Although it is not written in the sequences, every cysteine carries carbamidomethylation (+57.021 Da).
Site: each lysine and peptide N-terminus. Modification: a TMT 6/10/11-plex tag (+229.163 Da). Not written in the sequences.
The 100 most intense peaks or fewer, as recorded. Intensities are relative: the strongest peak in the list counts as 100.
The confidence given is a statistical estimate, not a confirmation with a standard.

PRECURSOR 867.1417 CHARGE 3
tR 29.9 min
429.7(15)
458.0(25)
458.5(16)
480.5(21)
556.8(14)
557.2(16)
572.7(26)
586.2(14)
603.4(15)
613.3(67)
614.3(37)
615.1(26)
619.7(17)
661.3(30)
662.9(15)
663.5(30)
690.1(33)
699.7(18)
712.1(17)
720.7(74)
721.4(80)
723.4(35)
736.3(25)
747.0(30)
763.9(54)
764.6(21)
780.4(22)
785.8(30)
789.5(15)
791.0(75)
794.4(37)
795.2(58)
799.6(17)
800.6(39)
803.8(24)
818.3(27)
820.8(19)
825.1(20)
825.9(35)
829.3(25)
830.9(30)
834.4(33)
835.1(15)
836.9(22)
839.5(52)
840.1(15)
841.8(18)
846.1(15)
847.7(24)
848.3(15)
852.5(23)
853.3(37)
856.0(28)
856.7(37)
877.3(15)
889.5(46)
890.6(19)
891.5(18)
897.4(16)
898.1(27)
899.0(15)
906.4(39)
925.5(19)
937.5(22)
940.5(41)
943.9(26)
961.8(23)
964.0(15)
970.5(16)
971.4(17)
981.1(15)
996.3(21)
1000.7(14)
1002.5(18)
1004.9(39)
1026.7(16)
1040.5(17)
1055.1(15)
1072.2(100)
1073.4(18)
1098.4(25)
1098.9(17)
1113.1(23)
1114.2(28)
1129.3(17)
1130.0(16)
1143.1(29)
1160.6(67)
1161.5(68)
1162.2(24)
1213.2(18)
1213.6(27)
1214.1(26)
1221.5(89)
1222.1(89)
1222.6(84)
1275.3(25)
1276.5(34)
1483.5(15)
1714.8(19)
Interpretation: IDKAPQNVDSALTQGPEMAR
Est. probability: 99%
Share of listed intensity explained: 19%
Backbone bonds with an ion: 12 of 19
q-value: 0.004
Protein match: Soluble lytic murein transglycosylase (slt, P0AGC4)
Position in protein: 395-414
Taxon: Escherichia coli
Neutral mass: 2598.403 Da
Residues whose order the peaks leave open: K3-N7, P16-A19
Peaks accounted for: 458.5 b2, 586.2 y5-NH3, 603.4 y5, 613.3 b7 2+, 662.9 b8 2+, 720.7 b9 2+, 763.9 b10 2+, 799.6 b11 2+, 856.0 b12 2+, 889.5 y8, 890.6 y8 isotope, 906.4 b13 2+, 970.5 b14 2+, 1002.5 y9, 1129.3 y19 2+, 1160.6 y11, 1213.6 b19 2+

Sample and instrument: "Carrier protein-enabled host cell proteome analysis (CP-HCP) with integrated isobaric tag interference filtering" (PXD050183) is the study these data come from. organism=Escherichia coli. Conditions of this sample: strain: DH5-alpha; material: cell lysate digest; medium: LB broth. The peptides come from proteins digested with trypsin. Fragmentation by CID; spectra measured on Orbitrap Fusion. The fragment scans are low resolution (about ±0.5 m/z).